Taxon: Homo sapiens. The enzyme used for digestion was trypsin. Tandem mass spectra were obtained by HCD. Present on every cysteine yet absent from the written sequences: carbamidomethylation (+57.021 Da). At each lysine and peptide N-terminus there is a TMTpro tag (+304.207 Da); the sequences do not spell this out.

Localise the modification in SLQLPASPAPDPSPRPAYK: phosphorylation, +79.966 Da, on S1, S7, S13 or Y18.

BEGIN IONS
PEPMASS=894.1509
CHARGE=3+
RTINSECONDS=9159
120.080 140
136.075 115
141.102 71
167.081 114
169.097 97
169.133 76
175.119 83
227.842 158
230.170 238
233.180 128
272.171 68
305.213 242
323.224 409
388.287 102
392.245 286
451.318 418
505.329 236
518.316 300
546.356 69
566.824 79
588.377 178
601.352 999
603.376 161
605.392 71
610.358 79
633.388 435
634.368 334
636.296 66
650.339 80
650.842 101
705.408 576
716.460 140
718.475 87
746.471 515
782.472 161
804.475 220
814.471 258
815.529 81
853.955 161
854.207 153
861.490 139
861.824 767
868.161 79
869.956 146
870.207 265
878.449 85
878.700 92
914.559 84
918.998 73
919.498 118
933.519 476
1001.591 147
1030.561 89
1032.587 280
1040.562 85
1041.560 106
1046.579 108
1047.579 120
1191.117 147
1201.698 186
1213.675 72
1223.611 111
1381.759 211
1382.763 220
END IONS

The ion evidence from y6^2+ at 518.316 and y4 at 782.472 matches a modified S13 and not a modification on Y18. The assignment to S13 agrees with y8^2+ at 650.339, b7 at 1001.591 and b11 at 1381.759, while the assignment to S7 does not. S13 fits b1 at 392.245, b3 at 633.388 and b4 at 746.471; the alternative, S1, fails to. Site assignment: S13 (SLQLPASPAPDPS(+79.97)PRPAYK).

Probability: 99%
Ion assignments:
451.318 → y1 +K
782.472 → y4 +PAY
518.316 → y6^2+ +PR
650.339 → y8^2+ +PS(+79.97)
392.245 → b1 +S
505.329 → b2 +L
633.388 → b3 +Q
746.471 → b4 +L
914.559 → b6 +PA
1001.591 → b7 +S
1381.759 → b11
1201.698 → y8-98
601.352 → y8-98^2+
918.998 → y15-98^2+
605.392 → a3
718.475 → a4
861.490 → prec-98^3+
136.075 → immonium Y
305.213 → intact tag
650.842 → y8^2+ isotope
919.498 → y15-98^2+ isotope
1382.763 → b11 isotope